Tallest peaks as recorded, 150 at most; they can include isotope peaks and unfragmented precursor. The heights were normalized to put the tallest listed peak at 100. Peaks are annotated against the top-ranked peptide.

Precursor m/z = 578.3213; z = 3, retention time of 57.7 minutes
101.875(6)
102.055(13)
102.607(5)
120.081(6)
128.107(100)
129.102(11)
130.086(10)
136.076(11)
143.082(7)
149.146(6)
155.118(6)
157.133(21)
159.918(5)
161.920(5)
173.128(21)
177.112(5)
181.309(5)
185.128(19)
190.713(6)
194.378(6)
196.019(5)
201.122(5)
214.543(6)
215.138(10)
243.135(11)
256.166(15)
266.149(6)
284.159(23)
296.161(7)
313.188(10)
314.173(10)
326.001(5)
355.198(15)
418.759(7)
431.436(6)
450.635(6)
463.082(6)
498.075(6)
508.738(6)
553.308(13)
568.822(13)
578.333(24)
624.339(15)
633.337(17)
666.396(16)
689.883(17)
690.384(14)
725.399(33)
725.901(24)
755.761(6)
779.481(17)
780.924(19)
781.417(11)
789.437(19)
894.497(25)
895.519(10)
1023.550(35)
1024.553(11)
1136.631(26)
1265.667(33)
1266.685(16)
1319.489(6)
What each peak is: {"128.107": "a1", "1023.550": "y8", "725.399": "y12 2+", "1265.667": "y10", "1136.631": "y9", "894.497": "y7", "725.901": "y12 2+ iso1", "284.159": "b2", "157.133": "int(AI-CO)", "185.128": "int(AI)", "780.924": "y13-NH3 2+", "789.437": "y13 2+", "633.337": "y10 2+", "689.883": "y11 2+", "779.481": "y6", "666.396": "y5", "355.198": "b3", "256.166": "a2", "624.339": "y10-H2O 2+", "690.384": "y11 2+ iso1", "553.308": "y4", "568.822": "y9 2+", "102.055": "immonium E", "243.135": "int(IE)", "129.102": "y1-H2O", "136.076": "immonium Y", "1024.553": "y8 iso1", "215.138": "int(IE-CO)", "313.188": "int(QAI)", "314.173": "int(AIE)", "130.086": "y1-NH3", "296.161": "int(AIE-H2O)", "266.149": "b2-H2O"}
Call: (+42.01)-IQAIELEDLLRYSK
P(correct): 0.99
Formula: C78H129N19O25
Share of listed intensity explained: 74%
Backbone bonds with an ion: 10 of 13
Source protein: Biglycan (BGN, P21810)
Protein positions: 241-254
Species: Homo sapiens
Observed mass: 1731.942 Da
Residues whose order the peaks leave open: R11-K14

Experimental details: Organism(s): Homo sapiens. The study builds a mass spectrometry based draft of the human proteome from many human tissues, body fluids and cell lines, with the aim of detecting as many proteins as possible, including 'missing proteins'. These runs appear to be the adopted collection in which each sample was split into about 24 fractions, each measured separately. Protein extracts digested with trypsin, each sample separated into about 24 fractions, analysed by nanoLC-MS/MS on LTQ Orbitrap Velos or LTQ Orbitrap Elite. Proteins were subjected to digestion with trypsin. Which fragmentation method? HCD.